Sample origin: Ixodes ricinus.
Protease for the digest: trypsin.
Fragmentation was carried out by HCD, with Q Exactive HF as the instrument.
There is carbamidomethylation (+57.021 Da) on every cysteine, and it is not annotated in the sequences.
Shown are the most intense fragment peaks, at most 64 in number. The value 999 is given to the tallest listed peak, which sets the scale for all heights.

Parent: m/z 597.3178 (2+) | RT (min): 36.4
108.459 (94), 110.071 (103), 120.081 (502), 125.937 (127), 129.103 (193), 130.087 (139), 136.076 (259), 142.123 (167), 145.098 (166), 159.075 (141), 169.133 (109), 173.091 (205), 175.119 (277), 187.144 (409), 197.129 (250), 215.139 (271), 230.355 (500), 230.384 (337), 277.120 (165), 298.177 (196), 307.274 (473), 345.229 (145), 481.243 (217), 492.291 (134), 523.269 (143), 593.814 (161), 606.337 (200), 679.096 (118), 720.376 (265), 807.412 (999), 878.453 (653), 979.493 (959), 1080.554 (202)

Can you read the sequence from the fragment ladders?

Since the precursor at m/z 597.3178 has charge 2+, its neutral mass is 1192.621 Da.

y series, read from the C-terminus, starting from water plus a proton (19.018):
y1 175.119: +156.101 = R
y3 345.229: +170.110 = perhaps A + V, or G + L/I (order unknown)
y4 492.291: +147.062 = F
y5 606.337: +114.046 = N
y6 720.376: +114.039 = N
y7 807.412: +87.036 = S
y8 878.453: +71.041 = A
y9 979.493: +101.040 = T
y10 1080.554: +101.061 = T
Going from the last y ion to the whole peptide (MH+): 113.07 = L/I

These steps get as far as LTTASNNF[gap 170.110]R, leaving the gaps open. I and L are not distinguished.

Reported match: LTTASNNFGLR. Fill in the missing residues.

The gap of 170.110 is GL, calculated 170.106.
Whole peptide: calculated 1192.620 Da, measured 1192.621.

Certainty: firm
Assigned peaks:
175.119: y1 +R
345.229: y3 +GL
492.291: y4 +F
606.337: y5 +N
720.376: y6 +N
807.412: y7 +S
878.453: y8 +A
979.493: y9 +T
1080.554: y10 +T
215.139: b2 +LT
481.243: y9-H2O 2+
197.129: b2-H2O
298.177: b3-H2O
187.144: a2
145.098: int TA-CO
159.075: int AS
173.091: int TA
120.081: F immonium